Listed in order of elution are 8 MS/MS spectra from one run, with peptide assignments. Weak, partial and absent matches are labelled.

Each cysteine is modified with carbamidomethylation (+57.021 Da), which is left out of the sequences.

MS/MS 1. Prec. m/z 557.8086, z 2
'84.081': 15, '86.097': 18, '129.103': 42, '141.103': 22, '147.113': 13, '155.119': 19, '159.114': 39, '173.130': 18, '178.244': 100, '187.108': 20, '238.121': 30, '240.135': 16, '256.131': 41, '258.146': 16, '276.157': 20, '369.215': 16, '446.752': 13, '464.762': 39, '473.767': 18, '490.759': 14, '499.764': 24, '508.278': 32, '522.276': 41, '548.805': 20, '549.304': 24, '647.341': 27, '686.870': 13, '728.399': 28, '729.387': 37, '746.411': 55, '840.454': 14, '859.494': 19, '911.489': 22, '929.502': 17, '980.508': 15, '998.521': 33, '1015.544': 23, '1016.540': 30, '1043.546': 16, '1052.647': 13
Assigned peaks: 147.113 -> y1 +K | 276.157 -> y2 +E | 647.341 -> y5 +NKE | 746.411 -> y6 +V | 859.494 -> y7 +I | 464.762 -> y8++ +S(-h2o) | 1015.544 -> y9 +S | 508.278 -> y9++ | 187.108 -> b2 +VS | 256.131 -> b3 +S(-h2o) | 369.215 -> b4 +I | 129.103 -> y1-H2O | 258.146 -> y2-H2O | 728.399 -> y6-H2O | 729.387 -> y6-NH3 | 911.489 -> y8-NH3 | 998.521 -> y9-NH3 | 499.764 -> y9-NH3++ | 238.121 -> b3-H2O | 159.114 -> a2 | 548.805 -> parent-H2O++ | 549.304 -> parent-NH3++ | 84.081 -> imm(K-NH3) | 86.097 -> imm(L/I)
Putative IDs:
1. VSS(-h2o)IVNKEEK - probable, 85%
2. another sequence or form - outside chance, 15%
Modifications: dehydration on S3
Elemental formula: C48H83N13O17
Share of listed intensity explained: 63%
Backbone bonds with an ion: 7 of 9

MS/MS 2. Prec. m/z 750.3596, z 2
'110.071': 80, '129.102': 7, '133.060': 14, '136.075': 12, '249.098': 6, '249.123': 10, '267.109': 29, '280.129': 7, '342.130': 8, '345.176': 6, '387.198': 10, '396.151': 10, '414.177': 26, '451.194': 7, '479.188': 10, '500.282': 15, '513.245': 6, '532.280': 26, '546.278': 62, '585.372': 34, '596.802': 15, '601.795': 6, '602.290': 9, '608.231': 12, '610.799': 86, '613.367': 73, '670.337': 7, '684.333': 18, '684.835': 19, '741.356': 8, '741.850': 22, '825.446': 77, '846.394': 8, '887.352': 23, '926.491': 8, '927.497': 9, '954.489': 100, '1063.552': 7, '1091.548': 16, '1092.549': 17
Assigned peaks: 133.060 -> y1 +N | 280.129 -> y2 +F | 887.352 -> y7 | 387.198 -> b3 +RTE | 500.282 -> b4 +I | 613.367 -> b5 +I | 825.446 -> b7 +PD | 954.489 -> b8 +E | 1091.548 -> b9 +H | 546.278 -> b9++ | 610.799 -> b10++ +E | 684.333 -> b11++ +F | 601.795 -> b10-H2O++ | 602.290 -> b10-NH3++ | 585.372 -> a5 | 926.491 -> a8 | 1063.552 -> a9 | 741.356 -> parent-H2O++ | 741.850 -> parent-NH3++ | 249.098 -> int. EH-H2O | 267.109 -> int. EH | 342.130 -> int. PDE | 396.151 -> int. EHE | 414.177 -> int. HEF | 479.188 -> int. PDEH | 608.231 -> int. PDEHE | 110.071 -> imm(H) | 684.835 -> b11++ isotope | 927.497 -> a8 isotope | 1092.549 -> b9 isotope
Putative IDs:
1. RTEIIPDEHEFN - secure, 99%
Modifications: none
Elemental formula: C65H98N18O23
Share of listed intensity explained: 89%
Backbone bonds with an ion: 8 of 11

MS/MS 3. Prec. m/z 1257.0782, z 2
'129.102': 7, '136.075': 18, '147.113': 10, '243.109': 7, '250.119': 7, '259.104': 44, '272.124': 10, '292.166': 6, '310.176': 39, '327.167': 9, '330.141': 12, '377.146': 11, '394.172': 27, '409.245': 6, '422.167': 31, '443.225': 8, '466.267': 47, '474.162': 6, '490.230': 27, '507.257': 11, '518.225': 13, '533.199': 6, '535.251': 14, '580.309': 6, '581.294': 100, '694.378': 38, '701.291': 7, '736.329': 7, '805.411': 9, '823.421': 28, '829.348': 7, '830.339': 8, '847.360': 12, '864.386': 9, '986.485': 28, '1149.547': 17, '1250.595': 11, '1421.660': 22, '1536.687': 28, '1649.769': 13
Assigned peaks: 147.113 -> y1 +K | 310.176 -> y2 +Y | 409.245 -> y3 +V | 466.267 -> y4 +G | 581.294 -> y5 +N(deam) | 694.378 -> y6 +I | 823.421 -> y7 +E | 986.485 -> y8 +Y | 1149.547 -> y9 +Y | 1250.595 -> y10 +T | 1421.660 -> y12 +GN | 1536.687 -> y13 +D | 1649.769 -> y14 +I | 259.104 -> b3 +SGN | 422.167 -> b4 +Y | 535.251 -> b5 +L | 736.329 -> b7 +SN | 864.386 -> b8 +Q | 129.102 -> y1-H2O | 292.166 -> y2-H2O | 805.411 -> y7-H2O | 518.225 -> b5-NH3 | 847.360 -> b8-NH3 | 394.172 -> a4 | 507.257 -> a5 | 243.109 -> int. NQ | 272.124 -> int. N(deam)GV | 330.141 -> int. SNQ | 443.225 -> int. LSNQ | 136.075 -> imm(Y)
Putative IDs:
1. SGNYLSNQIDGNTYYEIN(deam)GVYK - secure, 99%
Modifications: deamidation on N18
Elemental formula: C111H161N27O40
Share of listed intensity explained: 87%
Backbone bonds with an ion: 17 of 21

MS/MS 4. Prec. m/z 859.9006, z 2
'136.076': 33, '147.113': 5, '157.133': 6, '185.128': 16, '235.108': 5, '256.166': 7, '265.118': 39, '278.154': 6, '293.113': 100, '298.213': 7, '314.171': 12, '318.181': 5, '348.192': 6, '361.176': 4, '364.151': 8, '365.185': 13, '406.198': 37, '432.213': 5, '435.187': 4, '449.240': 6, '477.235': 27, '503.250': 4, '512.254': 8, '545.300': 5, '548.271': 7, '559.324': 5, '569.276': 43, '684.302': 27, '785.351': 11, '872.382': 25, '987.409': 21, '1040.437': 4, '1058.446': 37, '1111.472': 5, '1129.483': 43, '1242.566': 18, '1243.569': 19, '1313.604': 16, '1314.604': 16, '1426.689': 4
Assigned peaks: 147.113 -> y1 +K | 278.154 -> y2 +M | 365.185 -> y3 +S | 512.254 -> y4 +F | 569.276 -> y5 +G | 684.302 -> y6 +N(deam) | 785.351 -> y7 +T | 872.382 -> y8 +S | 987.409 -> y9 +D | 1058.446 -> y10 +A | 1129.483 -> y11 +A | 1242.566 -> y12 +L | 1313.604 -> y13 +A | 1426.689 -> y14 +I | 293.113 -> b2 +YE | 406.198 -> b3 +I | 477.235 -> b4 +A | 1040.437 -> y10-H2O | 1111.472 -> y11-H2O | 265.118 -> a2 | 449.240 -> a4 | 157.133 -> int. IA-CO | 185.128 -> int. IA | 235.108 -> int. FS | 256.166 -> int. ALA | 298.213 -> int. IAL | 314.171 -> int. EIA | 136.076 -> imm(Y) | 1243.569 -> y12 isotope | 1314.604 -> y13 isotope
Putative IDs:
1. YEIALAADSTN(deam)GFSMK - secure, 99%
Modifications: deamidation on N11
Elemental formula: C75H115N17O27S
Share of listed intensity explained: 92%
Backbone bonds with an ion: 14 of 15

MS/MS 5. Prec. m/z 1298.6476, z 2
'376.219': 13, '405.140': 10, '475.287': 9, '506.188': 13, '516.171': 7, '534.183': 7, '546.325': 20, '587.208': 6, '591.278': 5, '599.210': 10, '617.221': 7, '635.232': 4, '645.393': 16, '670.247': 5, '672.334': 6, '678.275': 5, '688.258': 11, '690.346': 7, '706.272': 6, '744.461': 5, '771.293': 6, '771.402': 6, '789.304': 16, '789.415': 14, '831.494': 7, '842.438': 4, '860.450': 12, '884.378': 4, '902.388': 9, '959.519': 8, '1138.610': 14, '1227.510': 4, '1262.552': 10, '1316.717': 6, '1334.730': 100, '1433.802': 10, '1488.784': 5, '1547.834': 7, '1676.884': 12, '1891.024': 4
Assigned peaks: 376.219 -> y4 | 475.287 -> y5 +V | 546.325 -> y6 +A | 645.393 -> y7 +V | 744.461 -> y8 +V | 831.494 -> y9 +S | 1138.610 -> y12 +GSY | 1334.730 -> y14 +PV | 1433.802 -> y15 +V | 1547.834 -> y16 +N | 1676.884 -> y17 +E | 1891.024 -> y19 +TI | 534.183 -> b5 | 635.232 -> b6 +T | 706.272 -> b7 +A | 1262.552 -> b12 | 1316.717 -> y14-H2O | 516.171 -> b5-H2O | 617.221 -> b6-H2O | 688.258 -> b7-H2O | 789.304 -> b8-H2O | 902.388 -> b9-H2O | 506.188 -> a5 | 678.275 -> a7 | 591.278 -> int. PVGSYS
Putative IDs:
1. TDN(-nh3)GYTATIENVPVGSYSVVAVGTAK - favoured, 70%
2. another sequence or form - outside chance, 30%

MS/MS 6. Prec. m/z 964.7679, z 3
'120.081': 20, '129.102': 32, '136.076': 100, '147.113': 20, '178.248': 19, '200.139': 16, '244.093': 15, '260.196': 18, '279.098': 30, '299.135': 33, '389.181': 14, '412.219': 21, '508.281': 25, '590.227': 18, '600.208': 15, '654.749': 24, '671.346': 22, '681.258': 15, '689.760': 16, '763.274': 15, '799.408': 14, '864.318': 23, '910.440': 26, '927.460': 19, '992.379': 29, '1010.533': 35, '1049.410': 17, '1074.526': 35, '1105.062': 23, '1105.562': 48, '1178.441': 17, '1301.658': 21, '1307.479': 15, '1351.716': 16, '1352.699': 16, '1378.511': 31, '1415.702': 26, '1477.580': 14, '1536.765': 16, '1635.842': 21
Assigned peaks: 147.113 -> y1 +K | 260.196 -> y2 +L | 508.281 -> y4 +TM(ox) | 671.346 -> y5 +Y | 799.408 -> y6 +Q | 927.460 -> y7 +Q | 1074.526 -> y8 +F | 1301.658 -> y10 +NL | 1415.702 -> y11 +N | 600.208 -> b5 | 763.274 -> b6 +Y | 864.318 -> b7 +T | 992.379 -> b8 +Q | 1049.410 -> b9 +G | 1178.441 -> b10 +E | 1307.479 -> b11 +E | 1378.511 -> b12 +A | 689.760 -> b12++ | 1477.580 -> b13 +V | 129.102 -> y1-H2O | 910.440 -> y7-NH3 | 1010.533 -> y8-CH4SO | 681.258 -> b12-NH3++ | 279.098 -> int. DY | 120.081 -> imm(F) | 136.076 -> imm(Y)
Putative IDs:
1. SPM(diox)HDYTQGEEAVNNLFQQYTM(ox)LK - probable, 85%
2. another sequence or form - outside chance, 15%
Modifications: dioxidation on M3 and oxidation on M22
Elemental formula: C124H186N32O44S2
Share of listed intensity explained: 68%
Backbone bonds with an ion: 17 of 23

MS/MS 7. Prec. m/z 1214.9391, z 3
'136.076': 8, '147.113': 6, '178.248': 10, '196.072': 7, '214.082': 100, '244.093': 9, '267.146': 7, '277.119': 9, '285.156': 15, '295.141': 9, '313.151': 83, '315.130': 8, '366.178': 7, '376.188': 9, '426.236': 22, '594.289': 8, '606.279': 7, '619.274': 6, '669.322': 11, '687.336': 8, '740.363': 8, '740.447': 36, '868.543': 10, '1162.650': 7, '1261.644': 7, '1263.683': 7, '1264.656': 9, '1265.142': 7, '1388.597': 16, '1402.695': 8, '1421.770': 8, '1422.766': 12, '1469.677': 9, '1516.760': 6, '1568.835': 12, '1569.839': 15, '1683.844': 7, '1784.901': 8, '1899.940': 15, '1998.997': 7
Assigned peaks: 147.113 -> y1 +K | 740.447 -> y6 | 868.543 -> y7 +K | 1162.650 -> y9 +YM | 1263.683 -> y10 +T | 1421.770 -> y12 +GT | 1568.835 -> y13 +F | 1683.844 -> y14 +D | 1784.901 -> y15 +T | 1899.940 -> y16 +D | 1998.997 -> y17 +V | 1264.656 -> y22++ | 1402.695 -> y24++ +FE | 214.082 -> b2 +(ac)-GN | 313.151 -> b3 +V | 426.236 -> b4 +I | 669.322 -> b7 +ADG | 740.363 -> b8 +A | 196.072 -> b2-H2O | 295.141 -> b3-H2O | 594.289 -> b6-H2O | 285.156 -> a3 | 244.093 -> int. ADG | 277.119 -> int. FE | 315.130 -> int. ADGA | 376.188 -> int. VFE | 136.076 -> imm(Y) | 1422.766 -> y12 isotope | 1569.839 -> y13 isotope
Putative IDs:
1. (ac)-GNVIADGAVFEVTEVTVDTDFGTTYMKPHLFVK - probable, 85%
2. another sequence or form - outside chance, 15%
Modifications: acetylation on the N-terminus
Elemental formula: C166H252N38O52S
Share of listed intensity explained: 84%
Backbone bonds with an ion: 18 of 32
Source protein: Lipocalin-like domain-containing protein (CTM62_06575, A0A2D3L7J4)

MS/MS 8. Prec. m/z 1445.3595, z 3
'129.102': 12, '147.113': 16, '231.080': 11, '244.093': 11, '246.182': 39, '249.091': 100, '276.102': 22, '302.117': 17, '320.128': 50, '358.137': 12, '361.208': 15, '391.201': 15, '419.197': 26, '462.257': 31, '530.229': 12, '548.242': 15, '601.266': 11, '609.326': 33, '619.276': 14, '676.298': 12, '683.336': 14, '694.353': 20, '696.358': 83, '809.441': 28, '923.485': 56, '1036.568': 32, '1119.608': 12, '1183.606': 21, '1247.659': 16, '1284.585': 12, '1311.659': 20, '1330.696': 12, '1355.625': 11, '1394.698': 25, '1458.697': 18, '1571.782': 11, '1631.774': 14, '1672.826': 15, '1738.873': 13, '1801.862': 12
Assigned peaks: 147.113 -> y1 +K | 246.182 -> y2 +V | 361.208 -> y3 +D | 462.257 -> y4 +T | 609.326 -> y5 +F | 696.358 -> y6 +S | 809.441 -> y7 +L | 923.485 -> y8 +N | 1036.568 -> y9 +I | 1458.697 -> y12 +M(diox)QM | 1571.782 -> y13 +L | 1672.826 -> y14 +T | 1801.862 -> y15 +E | 249.091 -> b2 +M(ox)T | 320.128 -> b3 +A | 419.197 -> b4 +V | 548.242 -> b5 +E | 619.276 -> b6 +A | 676.298 -> b7 +G | 1355.625 -> b13 | 1631.774 -> b15 +YL | 129.102 -> y1-H2O | 231.080 -> b2-H2O | 302.117 -> b3-H2O | 530.229 -> b5-H2O | 601.266 -> b6-H2O | 391.201 -> a4 | 244.093 -> int. NE | 358.137 -> int. NEN
Putative IDs:
1. M(ox)TAVEAGISNDLHYLSGSTVNENIETLM(diox)QMINLSFTDVK - uncertain, 50%
2. M(ox)TAVEAGISNDLHYLSGSTVNENIETLMQM(diox)INLSFTDVK - uncertain, 40%
Localization is not certain.

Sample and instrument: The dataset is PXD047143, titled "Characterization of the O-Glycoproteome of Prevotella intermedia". The sample originates from Prevotella intermedia ATCC 25611 = DSM 20706. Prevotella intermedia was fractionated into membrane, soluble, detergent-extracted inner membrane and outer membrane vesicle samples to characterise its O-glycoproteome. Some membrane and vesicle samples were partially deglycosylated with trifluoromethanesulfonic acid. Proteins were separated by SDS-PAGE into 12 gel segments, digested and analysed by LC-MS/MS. The sample: strain: ATCC 25611. The digest was prepared with trypsin. Acquisition instrument: Orbitrap Fusion Lumos.